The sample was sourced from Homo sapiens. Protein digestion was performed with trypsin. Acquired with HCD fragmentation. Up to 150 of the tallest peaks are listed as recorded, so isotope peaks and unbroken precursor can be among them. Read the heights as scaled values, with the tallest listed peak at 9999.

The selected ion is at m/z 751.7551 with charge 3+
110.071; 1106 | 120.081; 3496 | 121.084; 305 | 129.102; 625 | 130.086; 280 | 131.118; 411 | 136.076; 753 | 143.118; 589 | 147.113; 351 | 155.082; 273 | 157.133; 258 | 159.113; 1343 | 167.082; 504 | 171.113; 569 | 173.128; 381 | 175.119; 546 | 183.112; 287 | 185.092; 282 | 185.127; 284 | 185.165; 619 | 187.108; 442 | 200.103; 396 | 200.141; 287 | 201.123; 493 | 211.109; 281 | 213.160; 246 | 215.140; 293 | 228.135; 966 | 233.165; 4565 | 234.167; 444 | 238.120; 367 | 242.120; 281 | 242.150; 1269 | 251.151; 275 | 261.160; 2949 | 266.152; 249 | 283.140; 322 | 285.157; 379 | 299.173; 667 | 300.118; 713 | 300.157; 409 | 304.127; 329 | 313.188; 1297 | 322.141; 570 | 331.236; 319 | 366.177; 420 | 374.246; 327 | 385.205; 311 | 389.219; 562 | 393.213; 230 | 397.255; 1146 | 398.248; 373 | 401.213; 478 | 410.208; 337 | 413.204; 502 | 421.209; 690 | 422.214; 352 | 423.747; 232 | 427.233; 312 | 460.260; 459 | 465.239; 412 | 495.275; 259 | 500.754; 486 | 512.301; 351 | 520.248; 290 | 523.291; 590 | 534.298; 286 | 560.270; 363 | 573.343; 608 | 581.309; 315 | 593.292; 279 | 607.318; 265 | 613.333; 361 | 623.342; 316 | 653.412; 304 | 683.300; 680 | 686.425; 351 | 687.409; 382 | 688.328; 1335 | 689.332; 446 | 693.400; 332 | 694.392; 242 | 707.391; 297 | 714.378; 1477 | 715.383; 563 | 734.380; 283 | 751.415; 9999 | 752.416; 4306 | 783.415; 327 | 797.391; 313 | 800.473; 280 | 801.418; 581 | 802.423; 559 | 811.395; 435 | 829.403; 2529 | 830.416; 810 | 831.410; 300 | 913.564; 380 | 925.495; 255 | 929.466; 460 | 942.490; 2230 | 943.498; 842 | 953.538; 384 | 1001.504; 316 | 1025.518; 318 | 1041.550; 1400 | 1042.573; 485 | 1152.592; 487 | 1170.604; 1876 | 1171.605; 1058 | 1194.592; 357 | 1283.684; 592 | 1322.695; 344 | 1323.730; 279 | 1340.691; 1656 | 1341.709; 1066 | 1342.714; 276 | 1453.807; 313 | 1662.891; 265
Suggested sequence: IFLQALNLGIEVIN[+0.9840]TTDHLK
Confidence: 0.99
Also possible: none found
PTMs: deamidation on N14; Formula: C103H169N25O31; Mass error: +0.8 ppm; Residues the ladder does not order: I1-F2, Q4-A5, T16-D17, H18-L19
Peaks accounted for: 147.113 = y1, 397.255 = y3, 613.333 = y5, 714.378 = y6, 829.403 = y7, 942.490 = y8, 1041.550 = y9, 1170.604 = y10, 1283.684 = y11, 1340.691 = y12, 1453.807 = y13, 261.160 = b2, 374.246 = b3, 573.343 = b5, 686.425 = b6, 800.473 = b7, 913.564 = b8, 129.102 = y1-H2O, 130.086 = y1-NH3, 811.395 = y7-H2O, 1152.592 = y10-H2O, 1322.695 = y12-H2O, 1662.891 = y15-H2O, 953.538 = b9-NH3, 233.165 = a2, 143.118 = int. LG-CO, 157.133 = int. AL-CO, 171.113 = int. LG, 185.127 = int. AL, 185.165 = int. VI-CO, 200.103 = int. QA, 200.141 = int. LN-CO, 213.160 = int. VI, 228.135 = int. LN, 242.150 = int. LQ, 251.151 = int. HL, 285.157 = int. NLG, 299.173 = int. ALN, 300.157 = int. GIE, 313.188 = int. LQA, 366.177 = int. DHL, 389.219 = int. FLQ, 427.233 = int. QALN, 110.071 = imm H, 120.081 = imm F, 121.084 = imm F+i, 234.167 = a2+i, 715.383 = y6+i, 943.498 = y8+i, 1171.605 = y10+i